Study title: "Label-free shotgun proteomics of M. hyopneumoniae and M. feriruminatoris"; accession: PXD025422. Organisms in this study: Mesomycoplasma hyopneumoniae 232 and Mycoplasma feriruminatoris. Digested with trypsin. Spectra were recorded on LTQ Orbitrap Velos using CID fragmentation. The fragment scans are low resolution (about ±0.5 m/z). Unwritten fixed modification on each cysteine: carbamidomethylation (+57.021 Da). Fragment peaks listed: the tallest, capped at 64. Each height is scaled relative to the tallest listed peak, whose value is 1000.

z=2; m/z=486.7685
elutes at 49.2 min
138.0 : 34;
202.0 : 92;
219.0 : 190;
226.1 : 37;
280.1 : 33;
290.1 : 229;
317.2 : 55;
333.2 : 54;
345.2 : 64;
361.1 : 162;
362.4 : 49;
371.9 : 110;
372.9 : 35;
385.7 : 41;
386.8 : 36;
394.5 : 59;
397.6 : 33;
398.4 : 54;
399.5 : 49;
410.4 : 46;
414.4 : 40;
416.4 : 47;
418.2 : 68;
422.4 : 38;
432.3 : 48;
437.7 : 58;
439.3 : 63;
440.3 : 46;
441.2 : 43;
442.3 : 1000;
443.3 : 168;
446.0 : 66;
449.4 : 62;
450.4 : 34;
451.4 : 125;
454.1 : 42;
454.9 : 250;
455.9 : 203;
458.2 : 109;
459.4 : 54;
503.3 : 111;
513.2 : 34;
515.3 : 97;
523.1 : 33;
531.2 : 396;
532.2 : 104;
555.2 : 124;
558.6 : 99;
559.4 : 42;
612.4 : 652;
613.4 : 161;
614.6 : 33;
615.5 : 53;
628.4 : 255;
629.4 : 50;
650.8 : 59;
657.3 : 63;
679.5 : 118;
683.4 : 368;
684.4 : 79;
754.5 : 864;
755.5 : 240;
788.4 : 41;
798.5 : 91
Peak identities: y3 +GIR = 345.2; y4 +P = 442.3; y5 +I = 555.2; y6 +G = 612.4; y7 +A = 683.4; y8 +A = 754.5; y9^2 +M(ox) = 451.4; b2 +AM(ox) = 219.0; b3 +A = 290.1; b4 +A = 361.1; b5 +G = 418.2; b6 +I = 531.2; b7 +P = 628.4; b9 +GI = 798.5; b6-H2O = 513.2; a4 = 333.2; a6 = 503.3; a8 = 657.3; y4 iso1 = 443.3; b6 iso1 = 532.2; y6 iso1 = 613.4; b7 iso1 = 629.4; y7 iso1 = 684.4; y8 iso1 = 755.5
What it could be:
  AM(ox)AAGIPGIR: very strong
Mods: oxidation on M2
Formula: C41H73N13O12S
Theoretical neutral mass: 971.5222 Da
Precursor error: +0.2 ppm
Explained intensity: 69%
Bonds covered: 8 of 9
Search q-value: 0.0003
Organism: Mesomycoplasma hyopneumoniae
Measured neutral mass: 971.522 Da